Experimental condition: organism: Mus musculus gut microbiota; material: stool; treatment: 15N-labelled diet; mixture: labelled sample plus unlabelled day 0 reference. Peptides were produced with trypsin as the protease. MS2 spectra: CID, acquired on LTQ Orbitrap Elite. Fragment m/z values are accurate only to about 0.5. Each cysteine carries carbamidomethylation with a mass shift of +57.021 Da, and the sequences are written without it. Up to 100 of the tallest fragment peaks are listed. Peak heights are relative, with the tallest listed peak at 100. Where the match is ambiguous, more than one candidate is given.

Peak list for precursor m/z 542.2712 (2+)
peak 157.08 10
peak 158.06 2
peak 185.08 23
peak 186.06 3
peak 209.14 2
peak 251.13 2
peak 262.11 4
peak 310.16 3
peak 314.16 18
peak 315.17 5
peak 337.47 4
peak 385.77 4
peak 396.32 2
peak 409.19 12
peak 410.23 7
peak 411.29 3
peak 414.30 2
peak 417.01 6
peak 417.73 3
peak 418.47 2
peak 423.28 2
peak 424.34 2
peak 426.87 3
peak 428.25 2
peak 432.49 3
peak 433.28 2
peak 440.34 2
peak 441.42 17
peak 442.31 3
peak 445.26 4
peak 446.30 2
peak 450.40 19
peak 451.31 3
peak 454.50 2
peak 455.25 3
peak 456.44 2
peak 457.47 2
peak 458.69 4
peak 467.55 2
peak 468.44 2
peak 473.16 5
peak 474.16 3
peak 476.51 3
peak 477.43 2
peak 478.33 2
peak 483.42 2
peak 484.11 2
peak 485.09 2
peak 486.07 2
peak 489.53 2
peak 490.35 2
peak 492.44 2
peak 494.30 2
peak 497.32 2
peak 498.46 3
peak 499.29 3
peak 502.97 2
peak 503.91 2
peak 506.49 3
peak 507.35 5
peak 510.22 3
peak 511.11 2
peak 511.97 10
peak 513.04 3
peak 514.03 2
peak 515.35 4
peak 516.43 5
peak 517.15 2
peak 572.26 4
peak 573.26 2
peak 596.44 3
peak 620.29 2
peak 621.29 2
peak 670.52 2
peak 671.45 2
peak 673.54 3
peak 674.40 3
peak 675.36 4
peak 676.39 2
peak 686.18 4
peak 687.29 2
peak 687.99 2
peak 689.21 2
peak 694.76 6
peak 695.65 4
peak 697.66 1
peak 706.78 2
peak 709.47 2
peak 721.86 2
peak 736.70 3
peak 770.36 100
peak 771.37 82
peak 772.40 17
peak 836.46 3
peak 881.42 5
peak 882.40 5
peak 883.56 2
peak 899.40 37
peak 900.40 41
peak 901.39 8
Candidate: ALEPTYFDK
Probability correct: 0.99
Other candidates: none
PTMs: none; Monoisotopic mass: 1082.5284 Da; Share of listed intensity explained: 40%; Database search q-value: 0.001; Precursor neutral mass: 1082.528 Da; Cleavage: one end was not made by the enzyme; Residues whose order the peaks leave open: A1-L2, P4-T5, D8-K9
Explained peaks: 157.08: a2, 185.08: b2, 262.11: y2, 314.16: b3, 409.19: y3, 441.42: y7-H2O^2, 450.40: y7^2, 572.26: y4, 675.36: b6, 676.39: b6 M+1, 770.36: y6, 881.42: y7-H2O, 899.40: y7